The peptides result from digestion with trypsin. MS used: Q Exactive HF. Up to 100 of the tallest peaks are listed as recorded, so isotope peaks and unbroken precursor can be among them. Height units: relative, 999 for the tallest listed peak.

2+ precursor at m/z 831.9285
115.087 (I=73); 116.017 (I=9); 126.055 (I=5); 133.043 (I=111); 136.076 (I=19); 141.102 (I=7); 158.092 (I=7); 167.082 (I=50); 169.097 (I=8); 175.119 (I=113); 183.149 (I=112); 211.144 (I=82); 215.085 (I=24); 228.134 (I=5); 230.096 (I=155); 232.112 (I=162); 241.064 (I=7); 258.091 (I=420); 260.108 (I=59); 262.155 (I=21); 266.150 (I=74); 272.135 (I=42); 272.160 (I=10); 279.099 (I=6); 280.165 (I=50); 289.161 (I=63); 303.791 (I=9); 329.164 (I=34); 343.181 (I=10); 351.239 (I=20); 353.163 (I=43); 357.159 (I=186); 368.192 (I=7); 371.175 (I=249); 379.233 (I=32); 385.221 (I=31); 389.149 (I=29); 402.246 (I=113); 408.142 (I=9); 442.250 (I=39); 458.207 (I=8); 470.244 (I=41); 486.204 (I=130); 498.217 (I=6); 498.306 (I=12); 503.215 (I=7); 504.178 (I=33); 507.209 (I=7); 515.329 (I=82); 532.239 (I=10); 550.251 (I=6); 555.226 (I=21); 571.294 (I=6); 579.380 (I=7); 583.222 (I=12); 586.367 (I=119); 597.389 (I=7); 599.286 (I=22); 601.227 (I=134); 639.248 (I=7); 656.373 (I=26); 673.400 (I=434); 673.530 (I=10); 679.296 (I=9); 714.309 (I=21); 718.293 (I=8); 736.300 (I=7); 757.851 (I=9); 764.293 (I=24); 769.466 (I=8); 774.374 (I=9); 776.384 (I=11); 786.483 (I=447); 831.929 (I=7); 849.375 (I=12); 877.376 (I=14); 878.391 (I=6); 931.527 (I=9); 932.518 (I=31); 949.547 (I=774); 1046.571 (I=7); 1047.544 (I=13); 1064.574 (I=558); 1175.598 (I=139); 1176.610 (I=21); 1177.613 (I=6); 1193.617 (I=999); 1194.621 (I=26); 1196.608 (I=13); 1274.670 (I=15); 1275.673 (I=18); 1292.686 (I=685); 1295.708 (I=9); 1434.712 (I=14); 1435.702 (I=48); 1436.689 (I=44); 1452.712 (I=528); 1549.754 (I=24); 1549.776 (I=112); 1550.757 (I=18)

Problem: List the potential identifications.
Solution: {"LPC[+57.0215]VEDYLSAILNR": "confident, 99%"}

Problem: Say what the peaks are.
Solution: 133.043 = imm. C(cam), 136.076 = imm. Y, 158.092 = y1-NH3+, 175.119 = y1+, 183.149 = a2+, 211.144 = b2+, 228.134 = int. LN, 230.096 = int. PC[+57.0215]-CO, 232.112 = int. C[+57.0215]V-CO, 258.091 = int. PC[+57.0215], 260.108 = int. C[+57.0215]V, 272.135 = y2-NH3+, 272.160 = int. LSA, 279.099 = int. DY, 289.161 = y2+, 343.181 = a3+, 353.163 = b3-H2O+, 357.159 = int. PC[+57.0215]V, 371.175 = b3+, 385.221 = y3-NH3+, 389.149 = int. C[+57.0215]VE, 402.246 = y3+, 408.142 = int. EDY, 442.250 = a4+, 470.244 = b4+, 486.204 = int. PC[+57.0215]VE, 498.306 = y4-NH3+, 504.178 = int. C[+57.0215]VED, 507.209 = int. VEDY, 515.329 = y4+, 571.294 = a5+, 586.367 = y5+, 599.286 = b5+, 601.227 = int. PC[+57.0215]VED, 656.373 = y6-NH3+, 673.400 = y6+, 714.309 = b6+, 764.293 = int. PC[+57.0215]VEDY, 786.483 = y7+, 831.929 = precursor++, 849.375 = a7+, 877.376 = b7+, 932.518 = y8-NH3+, 949.547 = y8+, 1046.571 = y9-H2O+, 1047.544 = y9-NH3+, 1064.574 = y9+, 1175.598 = y10-H2O+, 1176.610 = y10-H2O+ M+1, 1177.613 = y10-H2O+ M+2, 1193.617 = y10+, 1194.621 = y10+ M+1, 1274.670 = y11-H2O+, 1275.673 = y11-H2O+ M+1, 1292.686 = y11+, 1434.712 = y12-H2O+, 1435.702 = y12-NH3+, 1452.712 = y12+, 1549.776 = y13+

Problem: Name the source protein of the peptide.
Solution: Albumin (Alb, P07724), residues 470 to 483.